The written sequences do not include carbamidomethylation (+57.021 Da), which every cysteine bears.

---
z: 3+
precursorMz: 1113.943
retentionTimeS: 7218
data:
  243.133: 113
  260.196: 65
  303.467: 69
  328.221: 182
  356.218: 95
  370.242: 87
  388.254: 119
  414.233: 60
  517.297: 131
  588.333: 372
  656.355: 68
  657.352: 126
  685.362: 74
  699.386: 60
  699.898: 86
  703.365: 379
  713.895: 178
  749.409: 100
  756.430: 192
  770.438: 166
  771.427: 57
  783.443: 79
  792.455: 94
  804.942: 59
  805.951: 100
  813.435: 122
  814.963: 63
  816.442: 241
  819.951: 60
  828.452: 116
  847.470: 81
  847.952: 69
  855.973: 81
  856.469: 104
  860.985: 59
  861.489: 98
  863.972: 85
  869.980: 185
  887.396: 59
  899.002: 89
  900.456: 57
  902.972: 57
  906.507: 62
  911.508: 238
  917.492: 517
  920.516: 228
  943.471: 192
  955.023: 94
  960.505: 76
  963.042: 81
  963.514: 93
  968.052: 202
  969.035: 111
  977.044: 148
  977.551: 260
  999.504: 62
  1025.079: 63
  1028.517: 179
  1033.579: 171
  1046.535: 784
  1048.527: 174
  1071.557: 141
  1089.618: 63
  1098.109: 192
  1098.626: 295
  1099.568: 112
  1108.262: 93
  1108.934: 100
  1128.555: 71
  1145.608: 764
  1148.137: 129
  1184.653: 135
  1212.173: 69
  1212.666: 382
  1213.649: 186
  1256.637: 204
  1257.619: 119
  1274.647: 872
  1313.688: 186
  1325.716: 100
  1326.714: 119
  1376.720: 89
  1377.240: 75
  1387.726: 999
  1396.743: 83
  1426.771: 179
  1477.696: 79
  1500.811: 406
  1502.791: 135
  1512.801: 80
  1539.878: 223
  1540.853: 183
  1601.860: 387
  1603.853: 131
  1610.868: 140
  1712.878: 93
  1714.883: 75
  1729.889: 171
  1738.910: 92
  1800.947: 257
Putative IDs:
1) TILTENRDKLELIAQTLLEVETLDAEQIK | near certain, 99%
Mods: none; Formula: C146H251N37O51; Calculated monoisotopic mass: 3338.8185 Da; Matched intensity: 70%; Bond coverage: 21 of 28; Protein's organism: Bacillus atrophaeus
Peak identities: 260.196 y2, 388.254 y3, 517.297 y4, 588.333 y5, 703.365 y6, 816.442 y7, 917.492 y8, 1046.535 y9, 1145.608 y10, 1274.647 y11, 1387.726 y12, 1500.811 y13, 1601.860 y14, 1729.889 y15, 1800.947 y16, 328.221 b3, 828.452 b7, 943.471 b8, 1184.653 b10, 1313.688 b11, 657.352 b11++, 1426.771 b12, 713.895 b12++, 1539.878 b13, 770.438 b13++, 805.951 b14++, 869.980 b15++, 920.516 b16++, 977.044 b17++, 1033.579 b18++, 1098.109 b19++, 1212.173 b21++, 370.242 y3-H2O, 685.362 y6-H2O, 900.456 y8-NH3, 1028.517 y9-H2O, 1256.637 y11-H2O, 1257.619 y11-NH3, 1712.878 y15-NH3, 856.469 y15-H2O++, 1325.716 y23-H2O++, 1610.868 y28-H2O++, 860.985 b15-H2O++, 861.489 b15-NH3++, 911.508 b16-H2O++, 968.052 b17-H2O++, 1025.079 b18-NH3++, 1089.618 b19-NH3++, 1108.262 parent-NH3+++, 243.133 int LE, 356.218 int LEL, 414.233 int IAQT, 977.551 b17++ isotope

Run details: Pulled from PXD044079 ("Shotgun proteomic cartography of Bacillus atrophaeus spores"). The sample was taken from Bacillus atrophaeus ATCC 9372. Sample conditions: strain: ATCC 9372; material: spores; extract: SDS-PAGE single band, trypsin digest. The protease used was trypsin. Data were collected on Q Exactive HF.